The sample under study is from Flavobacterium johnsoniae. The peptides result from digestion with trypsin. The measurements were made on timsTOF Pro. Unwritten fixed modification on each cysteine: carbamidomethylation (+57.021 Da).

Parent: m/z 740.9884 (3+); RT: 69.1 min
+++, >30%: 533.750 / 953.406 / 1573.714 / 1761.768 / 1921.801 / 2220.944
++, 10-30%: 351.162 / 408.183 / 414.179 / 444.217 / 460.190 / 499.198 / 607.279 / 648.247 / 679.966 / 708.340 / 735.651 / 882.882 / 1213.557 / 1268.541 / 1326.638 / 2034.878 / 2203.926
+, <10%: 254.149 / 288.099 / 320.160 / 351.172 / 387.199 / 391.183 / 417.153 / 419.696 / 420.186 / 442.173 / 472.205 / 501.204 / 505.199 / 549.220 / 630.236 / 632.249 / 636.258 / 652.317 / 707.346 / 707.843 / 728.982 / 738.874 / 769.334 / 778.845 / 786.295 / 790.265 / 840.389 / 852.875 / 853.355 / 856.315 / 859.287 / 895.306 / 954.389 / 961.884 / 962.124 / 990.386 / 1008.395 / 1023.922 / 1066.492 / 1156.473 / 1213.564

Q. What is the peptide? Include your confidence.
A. EGICGMCSLFIN(deam)GEAHGPDR, 0.95

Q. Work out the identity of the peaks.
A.
* 387.199 = y3
* 391.183 = y7 2+
* 419.696 = y8 2+
* 442.173 = b4-H2O
* 444.217 = y4
* 460.190 = b4
* 499.198 = b5-H2O
* 533.750 = y10 2+
* 607.279 = y11 2+
* 630.236 = b6-H2O
* 648.247 = b6
* 652.317 = y6
* 707.346 = y13 2+
* 707.843 = y13 2+ isotope
* 778.845 = y14-NH3 2+
* 790.265 = b7-H2O
* 852.875 = y15 2+
* 895.306 = b8
* 953.406 = y9
* 990.386 = b9-H2O
* 1008.395 = b9
* 1023.922 = b19 2+
* 1066.492 = y10
* 1213.557 = y11
* 1268.541 = b11
* 1326.638 = y12
* 1573.714 = y14
* 1761.768 = y16
* 1921.801 = y17
* 2034.878 = y18
* 2220.944 = prec

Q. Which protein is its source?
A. Succinate dehydrogenase / fumarate reductase iron-sulfur subunit (SAMN05444388_109144, A0A1M6NXJ4), residues 60 to 79; the same sequence is also encoded elsewhere (other genes: 1).

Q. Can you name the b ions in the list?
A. b4, b6, b8, b9, b11 and b19.

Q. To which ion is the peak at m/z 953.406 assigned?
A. m/z 953.406 = y9; the last 9 residues (NGEAHGPDR), charge 1+.

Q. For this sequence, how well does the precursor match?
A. m/z calculated: 740.9872. Resulting error: +1.6 ppm.